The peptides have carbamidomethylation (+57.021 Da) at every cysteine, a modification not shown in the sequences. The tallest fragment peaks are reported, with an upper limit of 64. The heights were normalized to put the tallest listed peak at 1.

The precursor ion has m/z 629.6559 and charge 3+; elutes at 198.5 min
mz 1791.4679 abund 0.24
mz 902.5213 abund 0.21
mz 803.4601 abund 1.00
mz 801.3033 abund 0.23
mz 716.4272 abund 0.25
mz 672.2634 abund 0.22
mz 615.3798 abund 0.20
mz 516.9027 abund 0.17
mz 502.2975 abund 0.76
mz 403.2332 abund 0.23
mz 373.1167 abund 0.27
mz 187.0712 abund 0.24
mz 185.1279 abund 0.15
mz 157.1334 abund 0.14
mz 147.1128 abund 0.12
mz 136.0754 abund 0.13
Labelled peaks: 803.4601 y8 | 502.2975 y5 | 373.1167 int(PDC) | 716.4272 y7 | 187.0712 int(GE) | 403.2332 y4 | 672.2634 int(PDCIGE) | 902.5213 y9 | 615.3798 y6 | 185.1279 b2 | 157.1334 a2 | 147.1128 y1
Likeliest peptide: LAPDCIGEEVSTLVNAAK
ID confidence: 90%
Modified residues: only the fixed ones
Formula: C80H135N21O29S
Calculated monoisotopic mass: 1885.9455 Da
Error: +0.2 ppm
Intensity explained: 83%
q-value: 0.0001
Source protein: Phosphoglycerate kinase (THAPS_270304, B5YN92)
Neutral mass: 1885.946 Da
Order taken from the database: L1-A2, P3-E9, N15-A17

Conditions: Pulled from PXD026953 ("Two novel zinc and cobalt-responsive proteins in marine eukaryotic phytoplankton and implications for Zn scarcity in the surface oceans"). Enzyme: trypsin. Measured on Q Exactive.